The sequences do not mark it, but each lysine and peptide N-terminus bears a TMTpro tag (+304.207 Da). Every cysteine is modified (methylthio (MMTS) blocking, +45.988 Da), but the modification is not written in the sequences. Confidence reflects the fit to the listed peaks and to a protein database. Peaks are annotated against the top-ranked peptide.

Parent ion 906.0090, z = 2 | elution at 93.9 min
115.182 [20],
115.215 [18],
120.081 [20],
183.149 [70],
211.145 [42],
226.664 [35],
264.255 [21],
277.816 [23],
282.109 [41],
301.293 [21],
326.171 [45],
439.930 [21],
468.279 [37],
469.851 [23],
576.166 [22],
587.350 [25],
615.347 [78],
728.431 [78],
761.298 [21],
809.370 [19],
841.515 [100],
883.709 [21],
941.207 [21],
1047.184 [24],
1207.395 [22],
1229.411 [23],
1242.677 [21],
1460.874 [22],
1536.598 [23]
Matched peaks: 468.279 (b1 +Y), 615.347 (b2 +F), 728.431 (b3 +I), 841.515 (b4 +L), 587.350 (a2), 326.171 (int(LPD)), 120.081 (imm F)
Top candidate: YFILPDSLPLDTL
ID confidence: 45%
Also possible: none
Neutral mass: 1810.003 Da

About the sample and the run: Sample species: Homo sapiens. Conditions of this sample: strain: LNCaP; material: nuclear lysate. Proteins were proteolysed with trypsin. Fragment spectra were generated by HCD and measured on Orbitrap Exploris 480.